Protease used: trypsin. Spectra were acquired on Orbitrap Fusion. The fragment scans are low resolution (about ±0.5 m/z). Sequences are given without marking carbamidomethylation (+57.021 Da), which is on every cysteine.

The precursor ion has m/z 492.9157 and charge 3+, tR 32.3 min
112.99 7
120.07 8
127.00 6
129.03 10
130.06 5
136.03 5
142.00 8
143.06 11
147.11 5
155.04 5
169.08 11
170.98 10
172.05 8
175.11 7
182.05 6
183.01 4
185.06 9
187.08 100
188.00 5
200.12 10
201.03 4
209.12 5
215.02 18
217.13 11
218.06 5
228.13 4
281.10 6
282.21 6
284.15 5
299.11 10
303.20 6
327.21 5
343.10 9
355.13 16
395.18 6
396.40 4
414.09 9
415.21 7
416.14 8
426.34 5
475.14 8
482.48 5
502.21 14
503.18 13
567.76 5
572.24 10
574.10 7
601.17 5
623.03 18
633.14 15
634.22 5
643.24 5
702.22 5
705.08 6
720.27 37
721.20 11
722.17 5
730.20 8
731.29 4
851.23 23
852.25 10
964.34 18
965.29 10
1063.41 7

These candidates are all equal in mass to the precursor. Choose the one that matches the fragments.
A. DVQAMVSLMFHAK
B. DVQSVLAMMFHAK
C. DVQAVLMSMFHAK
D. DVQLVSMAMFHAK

DVQAVLMSMFHAK (C). The b and y ions that match come to 11 for A, 9 for B, 15 for C and 8 for D.

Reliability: near certain, 99%
Fragment matches: 187.08 (a2); 720.27 (y6); 851.23 (y7); 964.34 (y8); 215.02 (b2); 355.13 (y3); 633.14 (y5); 502.21 (y4); 721.20 (y6 iso1); 129.03 (y1-H2O); 852.25 (y7 iso1); 965.29 (y8 iso1); 200.12 (y2-H2O); 414.09 (b4); 343.10 (b3); 120.07 (imm F); 1063.41 (y9); 702.22 (y6-H2O); 634.22 (y5 iso1); 426.34 (y7++); 567.76 (y10++); 147.11 (y1)